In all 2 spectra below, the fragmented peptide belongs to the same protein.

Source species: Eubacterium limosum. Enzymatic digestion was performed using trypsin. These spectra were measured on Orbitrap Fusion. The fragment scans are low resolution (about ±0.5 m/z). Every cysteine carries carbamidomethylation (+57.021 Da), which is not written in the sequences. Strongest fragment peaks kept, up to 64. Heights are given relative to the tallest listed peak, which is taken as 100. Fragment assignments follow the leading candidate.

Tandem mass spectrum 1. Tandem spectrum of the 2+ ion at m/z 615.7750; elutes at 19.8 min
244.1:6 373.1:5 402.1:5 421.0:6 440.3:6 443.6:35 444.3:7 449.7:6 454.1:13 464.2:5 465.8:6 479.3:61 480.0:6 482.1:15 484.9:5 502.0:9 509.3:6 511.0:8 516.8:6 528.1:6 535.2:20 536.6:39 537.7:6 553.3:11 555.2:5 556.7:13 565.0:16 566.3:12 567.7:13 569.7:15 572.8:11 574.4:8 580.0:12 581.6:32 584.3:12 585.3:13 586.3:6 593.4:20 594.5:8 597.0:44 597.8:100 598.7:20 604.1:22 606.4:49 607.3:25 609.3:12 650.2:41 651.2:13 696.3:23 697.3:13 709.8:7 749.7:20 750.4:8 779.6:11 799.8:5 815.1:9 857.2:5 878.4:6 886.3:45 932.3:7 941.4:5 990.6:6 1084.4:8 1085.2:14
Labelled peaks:
y4: 535.2
y5: 650.2
y7: 886.3
y7(2+): 443.6
y8(2+): 479.3
y9(2+): 536.6
b5: 482.1
b7: 696.3
b10: 1084.4
y2-H2O: 244.1
b5-H2O: 464.2
a5: 454.1
a9: 941.4
prec-H2O(2+): 606.4
y5 13C: 651.2
b7 13C: 697.3
Candidate sequences:
- TGDAHVDCLDK (confidence 0.99)

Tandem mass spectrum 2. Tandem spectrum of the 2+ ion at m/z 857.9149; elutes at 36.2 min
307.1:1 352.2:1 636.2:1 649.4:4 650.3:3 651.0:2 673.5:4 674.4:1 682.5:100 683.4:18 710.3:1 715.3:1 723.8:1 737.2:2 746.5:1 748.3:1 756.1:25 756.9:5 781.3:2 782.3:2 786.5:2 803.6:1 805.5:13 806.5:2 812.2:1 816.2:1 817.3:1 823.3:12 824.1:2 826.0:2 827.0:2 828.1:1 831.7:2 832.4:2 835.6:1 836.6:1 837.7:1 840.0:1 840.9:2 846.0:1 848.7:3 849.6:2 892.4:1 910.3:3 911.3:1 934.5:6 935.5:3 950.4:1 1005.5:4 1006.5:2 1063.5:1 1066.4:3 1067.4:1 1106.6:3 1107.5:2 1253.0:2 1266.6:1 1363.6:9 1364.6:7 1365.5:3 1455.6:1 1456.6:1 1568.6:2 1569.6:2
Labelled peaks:
y5: 649.4
y7: 805.5
y8: 934.5
y9: 1005.5
y10: 1106.6
y12: 1363.6
y12(2+): 682.5
y13(2+): 756.1
b7: 781.3
b8: 910.3
b10: 1066.4
b13: 1455.6
b14: 1568.6
y7 13C: 806.5
b8 13C: 911.3
y8 13C: 935.5
y9 13C: 1006.5
b10 13C: 1067.4
y10 13C: 1107.5
y12 13C: 1364.6
b13 13C: 1456.6
b14 13C: 1569.6
Candidate sequences:
- GFFPCTAEGVM(ox)ELLK (confidence 0.99)

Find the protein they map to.
Bifunctional protein FolD (folD, A0AAC9QSF5).

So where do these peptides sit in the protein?
GFFPCTAEGVMELLK (137-151), TGDAHVDCLDK (253-263).

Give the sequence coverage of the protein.
They cover 9% of the protein, 26 of its 300 residues.